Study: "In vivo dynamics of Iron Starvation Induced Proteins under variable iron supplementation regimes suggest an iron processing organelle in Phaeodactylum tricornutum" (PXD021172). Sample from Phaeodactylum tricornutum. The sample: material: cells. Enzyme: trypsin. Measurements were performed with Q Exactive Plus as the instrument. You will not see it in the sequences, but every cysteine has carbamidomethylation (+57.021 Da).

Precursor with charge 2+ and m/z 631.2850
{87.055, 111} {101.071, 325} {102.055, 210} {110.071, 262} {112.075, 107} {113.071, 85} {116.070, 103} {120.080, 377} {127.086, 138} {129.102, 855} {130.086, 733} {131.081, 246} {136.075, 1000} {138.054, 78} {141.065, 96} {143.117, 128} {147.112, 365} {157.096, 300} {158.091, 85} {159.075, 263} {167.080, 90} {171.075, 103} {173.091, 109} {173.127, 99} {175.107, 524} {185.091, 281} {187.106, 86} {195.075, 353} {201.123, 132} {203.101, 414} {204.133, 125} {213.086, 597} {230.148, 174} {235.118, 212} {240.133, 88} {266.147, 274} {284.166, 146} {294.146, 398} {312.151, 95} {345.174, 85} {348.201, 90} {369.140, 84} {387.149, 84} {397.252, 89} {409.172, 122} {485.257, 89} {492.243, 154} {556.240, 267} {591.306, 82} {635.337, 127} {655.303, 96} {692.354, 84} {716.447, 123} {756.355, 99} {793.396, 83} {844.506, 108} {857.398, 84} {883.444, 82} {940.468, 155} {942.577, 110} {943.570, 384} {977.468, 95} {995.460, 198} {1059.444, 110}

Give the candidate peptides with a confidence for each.
1. TTSDTTVFDM(+15.99)K | 0.99

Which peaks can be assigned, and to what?
y1 at 147.112, y2 at 294.146, y3 at 409.172, y4 at 556.240, y5 at 655.303, y6 at 756.355, y7 at 857.398, b2 at 203.101, y1-H2O at 129.102, y1-NH3 at 130.086, y2-CH4SO at 230.148, y3-CH4SO at 345.174, y4-CH4SO at 492.243, y5-CH4SO at 591.306, y6-CH4SO at 692.354, y9-CH4SO at 995.460, b2-H2O at 185.091, b4-H2O at 387.149, a2 at 175.107, imm(F) at 120.080